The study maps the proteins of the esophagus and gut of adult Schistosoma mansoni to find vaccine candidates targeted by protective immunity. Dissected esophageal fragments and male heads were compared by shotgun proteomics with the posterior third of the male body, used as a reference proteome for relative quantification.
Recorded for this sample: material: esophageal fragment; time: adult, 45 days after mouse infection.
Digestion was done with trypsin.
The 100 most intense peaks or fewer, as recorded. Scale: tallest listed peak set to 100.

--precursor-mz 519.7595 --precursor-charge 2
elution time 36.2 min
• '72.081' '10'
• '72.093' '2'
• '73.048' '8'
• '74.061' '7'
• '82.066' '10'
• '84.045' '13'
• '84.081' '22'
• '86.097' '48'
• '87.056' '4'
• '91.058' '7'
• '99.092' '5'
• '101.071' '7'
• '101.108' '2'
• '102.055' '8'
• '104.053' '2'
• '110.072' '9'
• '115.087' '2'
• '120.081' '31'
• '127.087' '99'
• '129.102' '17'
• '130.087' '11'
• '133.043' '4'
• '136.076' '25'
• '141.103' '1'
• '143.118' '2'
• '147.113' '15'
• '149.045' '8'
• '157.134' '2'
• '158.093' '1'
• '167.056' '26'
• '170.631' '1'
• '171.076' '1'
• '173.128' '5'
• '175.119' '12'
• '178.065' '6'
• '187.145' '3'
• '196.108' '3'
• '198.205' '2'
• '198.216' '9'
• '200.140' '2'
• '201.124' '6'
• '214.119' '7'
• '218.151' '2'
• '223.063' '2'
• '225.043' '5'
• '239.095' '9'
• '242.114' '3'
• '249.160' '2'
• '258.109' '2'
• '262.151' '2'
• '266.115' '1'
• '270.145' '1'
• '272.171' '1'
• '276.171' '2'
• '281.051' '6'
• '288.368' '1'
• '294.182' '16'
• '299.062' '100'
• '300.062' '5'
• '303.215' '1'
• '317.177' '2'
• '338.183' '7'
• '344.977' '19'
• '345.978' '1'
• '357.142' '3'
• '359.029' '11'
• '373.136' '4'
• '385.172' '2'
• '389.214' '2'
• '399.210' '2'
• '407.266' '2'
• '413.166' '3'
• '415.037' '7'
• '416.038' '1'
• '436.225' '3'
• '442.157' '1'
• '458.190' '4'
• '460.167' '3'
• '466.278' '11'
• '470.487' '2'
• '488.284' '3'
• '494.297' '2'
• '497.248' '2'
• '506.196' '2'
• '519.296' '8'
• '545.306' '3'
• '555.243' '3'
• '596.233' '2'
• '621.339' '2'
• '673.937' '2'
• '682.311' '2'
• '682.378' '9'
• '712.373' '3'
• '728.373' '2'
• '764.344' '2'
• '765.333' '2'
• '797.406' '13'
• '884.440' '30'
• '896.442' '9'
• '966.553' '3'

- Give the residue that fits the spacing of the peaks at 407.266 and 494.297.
  The distance between the peaks is 87.031, which fits the residue mass of serine (S), 87.032.

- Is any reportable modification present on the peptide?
  Yes, it is modified: carbamidomethylation on the N-terminus.

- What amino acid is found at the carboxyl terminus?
  Lysine, K.

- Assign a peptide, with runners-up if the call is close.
  (cam)-PSDTSSLFK - highly likely

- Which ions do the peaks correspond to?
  {"74.061": "T immonium", "84.081": "K-NH3 immonium", "86.097": "L/I immonium", "101.108": "K immonium", "120.081": "F immonium", "127.087": "a1", "129.102": "y1-H2O", "130.087": "y1-NH3", "147.113": "y1", "214.119": "a2", "242.114": "b2", "276.171": "y2-H2O", "294.182": "y2", "357.142": "b3", "399.210": "y7^2", "407.266": "y3", "458.190": "b4", "494.297": "y4", "682.378": "y6", "797.406": "y7", "884.440": "y8"}

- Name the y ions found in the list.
  y1, y2, y3, y4, y6, y7 and y8.

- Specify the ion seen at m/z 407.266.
  The signal at m/z 407.266 corresponds to y3, namely the last 3 residues (LFK), charge 1+.

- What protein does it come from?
  UTP--glucose-1-phosphate uridylyltransferase (A0A3Q0KM39), residues 2 to 10.

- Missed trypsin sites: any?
  No site was missed.